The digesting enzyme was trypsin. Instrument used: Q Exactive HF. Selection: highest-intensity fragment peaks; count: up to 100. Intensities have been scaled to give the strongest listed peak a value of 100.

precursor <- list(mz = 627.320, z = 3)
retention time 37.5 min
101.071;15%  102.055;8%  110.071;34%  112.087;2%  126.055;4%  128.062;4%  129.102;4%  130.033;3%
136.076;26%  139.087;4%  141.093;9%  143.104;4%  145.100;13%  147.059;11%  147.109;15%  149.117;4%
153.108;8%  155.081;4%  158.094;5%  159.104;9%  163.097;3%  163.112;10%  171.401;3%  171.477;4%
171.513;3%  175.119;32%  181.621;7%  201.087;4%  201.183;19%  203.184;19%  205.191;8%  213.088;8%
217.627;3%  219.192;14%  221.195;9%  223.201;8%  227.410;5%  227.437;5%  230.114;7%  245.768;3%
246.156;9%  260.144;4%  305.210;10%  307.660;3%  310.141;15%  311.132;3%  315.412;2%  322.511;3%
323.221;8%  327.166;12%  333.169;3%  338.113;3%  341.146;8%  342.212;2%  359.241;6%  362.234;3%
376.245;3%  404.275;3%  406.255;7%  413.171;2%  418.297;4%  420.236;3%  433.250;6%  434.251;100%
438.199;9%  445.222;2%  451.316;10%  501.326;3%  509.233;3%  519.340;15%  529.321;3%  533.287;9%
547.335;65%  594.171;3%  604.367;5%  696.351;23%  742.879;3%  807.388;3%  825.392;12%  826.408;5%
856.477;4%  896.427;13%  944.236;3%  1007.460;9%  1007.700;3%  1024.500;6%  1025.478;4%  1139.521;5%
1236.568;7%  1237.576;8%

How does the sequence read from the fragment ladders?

Taking the precursor at m/z 627.320 with its charge of 3+, we get a neutral mass of 1878.938 Da.

The y series is read from the C-terminus and starts from water plus a proton (19.018):
y1 175.119: +156.101 = R
y2 246.156: +71.037 = A
y3 359.241: +113.085 = L/I
y(n) 533.287: +174.046 = tentatively S + S
y(n) 696.351: +163.064 = Y
y(n) 825.392: +129.041 = E
y(n) 896.427: +71.035 = A
y(n) 1139.521: +243.094 = a gap that may be D + Q, or E + N, or G + W (this step gives no order)
y(n) 1236.568: +97.047 = P
Remaining mass between the last y ion and MH+: 643.38 = an unassigned stretch

For the b series, read from the N-terminus and start from a proton (1.007):
b2 547.335: +546.328 = a gap that may be E + L/I, after taking off the terminal +304.21 (this step gives no order)
b(n) 856.477: +309.142 = an unassigned stretch

Across the two ladders, b 547.335 to the complement of y 1236.568: 97.05 = P
Across the two ladders, b 856.477 to the complement of y 1139.521: 115.05 = D
Across the two ladders, b 856.477 to the complement of y 896.427: 128.05 = Q

These singly charged ions give only part of the sequence: [546.328 Da]PPDQAEY[174.046 Da]LAR. I and L are not distinguished.

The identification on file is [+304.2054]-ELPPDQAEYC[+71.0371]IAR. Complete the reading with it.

[+304.2054]-EL accounts for the 546.328 gap (calc. 546.332).
C[+71.0371] accounts for the 174.046 gap (calc. 174.046).
The whole peptide comes to 1878.945 Da, against 1878.938 measured.

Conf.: very likely, 90%
Assigned peaks: 101.07 -> immonium Q | 102.06 -> immonium E | 112.09 -> immonium R-NH3 | 136.08 -> immonium Y | 158.09 -> y(1)-NH3 | 175.12 -> y(1) | 201.09 -> int(AE) | 213.09 -> int(PD) | 246.16 -> y(2) | 305.21 -> tag ion | 310.14 -> int(PPD) | 341.15 -> int(PDQ) | 342.21 -> y(3)-NH3 | 359.24 -> y(3) | 438.20 -> int(PPDQ) | 509.23 -> int(PPDQA) | 519.34 -> a(2) | 533.29 -> y(4) | 547.34 -> b(2) | 696.35 -> y(5) | 807.39 -> y(6)-H2O | 825.39 -> y(6) | 856.48 -> b(5) | 896.43 -> y(7) | 1007.46 -> y(8)-NH3 | 1139.52 -> y(9) | 1236.57 -> y(10) | 1237.58 -> y(10) isotope